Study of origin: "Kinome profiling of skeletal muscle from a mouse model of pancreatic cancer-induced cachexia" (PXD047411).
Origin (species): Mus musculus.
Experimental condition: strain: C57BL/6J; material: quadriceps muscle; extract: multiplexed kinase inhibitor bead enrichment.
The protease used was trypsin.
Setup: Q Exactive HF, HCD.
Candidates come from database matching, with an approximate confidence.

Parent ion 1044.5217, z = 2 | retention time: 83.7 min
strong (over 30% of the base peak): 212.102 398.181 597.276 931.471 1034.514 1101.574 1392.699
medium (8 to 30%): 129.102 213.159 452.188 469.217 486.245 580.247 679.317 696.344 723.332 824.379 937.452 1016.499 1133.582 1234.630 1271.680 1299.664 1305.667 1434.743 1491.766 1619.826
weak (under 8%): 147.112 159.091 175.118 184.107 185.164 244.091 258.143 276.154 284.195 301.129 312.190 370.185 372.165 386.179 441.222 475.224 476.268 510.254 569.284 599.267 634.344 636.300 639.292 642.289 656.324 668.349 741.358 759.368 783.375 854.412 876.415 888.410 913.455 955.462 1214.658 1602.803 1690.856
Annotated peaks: 147.112 y1 | 276.154 y2 | 476.268 y4 | 636.300 y5 | 723.332 y6 | 824.379 y7 | 1034.514 y9 | 1133.582 y10 | 1234.630 y11 | 1305.667 y12 | 1392.699 y13 | 1491.766 y14 | 1619.826 y15 | 1690.856 y16 | 212.102 b2 | 398.181 b3 | 469.217 b4 | 597.276 b5 | 696.344 b6 | 783.375 b7 | 854.412 b8 | 955.462 b9 | 129.102 y1-H2O | 258.143 y2-H2O | 1016.499 y9-H2O | 1602.803 y15-NH3 | 452.188 b4-NH3 | 580.247 b5-NH3 | 679.317 b6-NH3 | 1434.743 b14-H2O | 184.107 a2 | 370.185 a3 | 441.222 a4 | 569.284 a5 | 668.349 a6 | 301.129 internal NW | 312.190 internal PIT | 372.165 internal NWA | 386.179 internal WAQ | 159.091 Imm-W
Proposed peptide: PNWAQVSATVPITSC[+57.0215]TVEK [99%]
Molecular formula: C91H146N24O30S; Mass error: -3.3 ppm; Share of listed intensity explained: 71%; Organism: Mus musculus; Neutral mass: 2087.029 Da; Residues the ladder does not order: P1-N2, P11-I12, T16-V17